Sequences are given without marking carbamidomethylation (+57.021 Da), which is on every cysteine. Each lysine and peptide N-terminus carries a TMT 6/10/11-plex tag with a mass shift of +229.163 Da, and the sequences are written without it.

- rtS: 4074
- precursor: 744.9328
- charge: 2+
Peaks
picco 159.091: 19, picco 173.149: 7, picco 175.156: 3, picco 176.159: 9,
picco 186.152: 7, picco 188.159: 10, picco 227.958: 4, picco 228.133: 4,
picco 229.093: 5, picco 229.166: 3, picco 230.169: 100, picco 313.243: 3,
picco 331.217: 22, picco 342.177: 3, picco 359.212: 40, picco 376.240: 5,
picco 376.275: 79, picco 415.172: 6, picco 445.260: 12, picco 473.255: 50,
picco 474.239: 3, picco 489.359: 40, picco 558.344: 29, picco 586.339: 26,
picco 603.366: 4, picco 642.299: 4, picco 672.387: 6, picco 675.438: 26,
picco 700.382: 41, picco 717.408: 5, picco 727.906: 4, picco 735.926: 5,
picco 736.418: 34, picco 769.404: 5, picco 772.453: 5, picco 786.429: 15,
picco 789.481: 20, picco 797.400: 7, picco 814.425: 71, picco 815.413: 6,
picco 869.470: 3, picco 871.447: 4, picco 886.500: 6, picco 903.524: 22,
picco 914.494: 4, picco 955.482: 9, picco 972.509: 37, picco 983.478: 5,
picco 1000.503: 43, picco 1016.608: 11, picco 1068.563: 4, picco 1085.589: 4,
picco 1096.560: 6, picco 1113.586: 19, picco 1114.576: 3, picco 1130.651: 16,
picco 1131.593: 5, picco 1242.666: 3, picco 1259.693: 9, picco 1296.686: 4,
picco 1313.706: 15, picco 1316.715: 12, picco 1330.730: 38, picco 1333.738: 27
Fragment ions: immonium W 159.091, internal-NL 228.133, internal-NN 229.093, whole tag 230.169, a1 331.217, internal-NLN 342.177, b1 359.212, y1 376.275, internal-NNW 415.172, a2 445.260, b2 473.255, y2 489.359, a3 558.344, b3 586.339, a4 672.387, y3 675.438, b4 700.382, p-H2O^2+ 735.926, p-NH3^2+ 736.418, y4-NH3 772.453, a5 786.429, y4 789.481, b5-NH3 797.400, b5 814.425, y5-NH3 886.500, y5 903.524, a6 972.509, b6-NH3 983.478, b6 1000.503, y6 1016.608, a7 1085.589, b7-NH3 1096.560, b7 1113.586, y7 1130.651
What it could be:
#1 ENLNNWIK (prob. 99%)
Formula: C62[13C]8H111N15[15N]2O18; Explained intensity: 79%; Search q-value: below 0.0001; Protein: Guanine nucleotide-binding protein-like 3 homolog (Ns1, Q8MT06); Neutral mass: 1487.851 Da

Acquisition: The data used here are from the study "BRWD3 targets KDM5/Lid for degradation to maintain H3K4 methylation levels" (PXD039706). The specimen is from Drosophila melanogaster. Experimental condition: material: embryos; time: 18-24 h after egg laying; extract: anti-HA immunoprecipitation; mixed conditions: BRWD3-HA IP and Oregon-R control IP, 3 replicates each. The proteins were cleaved with trypsin. Which instrument and fragmentation? Orbitrap Fusion and HCD.